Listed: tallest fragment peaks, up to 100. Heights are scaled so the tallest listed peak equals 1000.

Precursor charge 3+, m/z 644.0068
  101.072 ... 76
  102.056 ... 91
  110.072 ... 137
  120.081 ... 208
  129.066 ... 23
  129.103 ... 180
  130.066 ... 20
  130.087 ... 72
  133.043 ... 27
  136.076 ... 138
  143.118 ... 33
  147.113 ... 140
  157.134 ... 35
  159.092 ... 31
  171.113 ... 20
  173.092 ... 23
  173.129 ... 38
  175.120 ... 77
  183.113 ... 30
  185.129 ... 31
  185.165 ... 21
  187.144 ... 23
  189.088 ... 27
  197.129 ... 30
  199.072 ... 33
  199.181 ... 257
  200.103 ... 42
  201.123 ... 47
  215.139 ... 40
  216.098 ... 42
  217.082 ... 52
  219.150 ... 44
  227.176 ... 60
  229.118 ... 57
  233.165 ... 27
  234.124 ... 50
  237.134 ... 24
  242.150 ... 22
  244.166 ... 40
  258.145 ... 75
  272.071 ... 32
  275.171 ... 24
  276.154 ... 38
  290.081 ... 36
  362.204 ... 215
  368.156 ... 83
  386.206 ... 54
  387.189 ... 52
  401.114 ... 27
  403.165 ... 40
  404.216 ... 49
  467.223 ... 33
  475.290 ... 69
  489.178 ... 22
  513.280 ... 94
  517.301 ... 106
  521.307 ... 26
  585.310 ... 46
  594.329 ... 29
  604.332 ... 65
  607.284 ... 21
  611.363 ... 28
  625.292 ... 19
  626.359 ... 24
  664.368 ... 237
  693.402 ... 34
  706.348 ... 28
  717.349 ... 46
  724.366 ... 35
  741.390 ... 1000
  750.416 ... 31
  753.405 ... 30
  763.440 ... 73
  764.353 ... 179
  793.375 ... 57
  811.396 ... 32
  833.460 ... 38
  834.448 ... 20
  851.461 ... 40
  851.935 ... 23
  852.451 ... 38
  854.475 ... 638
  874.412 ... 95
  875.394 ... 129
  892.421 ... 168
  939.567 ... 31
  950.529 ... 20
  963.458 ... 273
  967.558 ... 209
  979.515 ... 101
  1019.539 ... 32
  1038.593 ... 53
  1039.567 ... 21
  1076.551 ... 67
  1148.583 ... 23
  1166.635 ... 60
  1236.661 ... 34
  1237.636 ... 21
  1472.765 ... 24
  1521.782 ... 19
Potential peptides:
  RNIELDILAQC(+57.02)EISQK | confident
Modifications: carbamidomethylation on C11
Elemental formula: C81H140N24O28S
Theoretical neutral mass: 1928.9990 Da
Intensity explained: 63%
From protein: Cilia- and flagella-associated protein 36 (Tb10.70.1130, Q38B23)
Location: 114-129
Organism: Trypanosoma brucei
Measured neutral mass: 1928.999 Da
Annotation: 741.390 is b6; 854.475 is b7; 963.458 is y8; 199.181 is int. IL-CO; 362.204 is y3; 967.558 is b8; 129.103 is y1-H2O; 764.353 is y6; 892.421 is y7; 147.113 is y1; 875.394 is y7-NH3; 874.412 is y7-H2O; 513.280 is b4; 102.056 is immonium E; 101.072 is immonium Q; 258.145 is y2-NH3; 130.087 is y1-NH3; 475.290 is y4; 1076.551 is y9; 604.332 is y5; 227.176 is int. IL; 229.118 is int. LD; 1038.593 is b9; 201.123 is int. IS; 216.098 is int. SQ; 200.103 is int. AQ; 403.165 is int. C(+57.02)EI; 173.129 is int. IS-CO; 290.081 is int. C(+57.02)E; 157.134 is int. LA-CO; 724.366 is b6-NH3; 272.071 is int. C(+57.02)E-H2O; 939.567 is a8; 185.129 is int. LA; 183.113 is int. IS-H2O; 133.043 is immonium C(cam); 275.171 is y2; 626.359 is b5; 173.092 is y3-NH3++; 489.178 is int. AQC(+57.02)E; 950.529 is b8-NH3

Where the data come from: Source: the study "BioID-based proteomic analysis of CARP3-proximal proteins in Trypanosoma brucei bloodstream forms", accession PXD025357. Sample species: Trypanosoma brucei. Proteins were cut into peptides with trypsin. Measured on Q Exactive. The software merged each recognised isotope cluster into one peak at charge 1.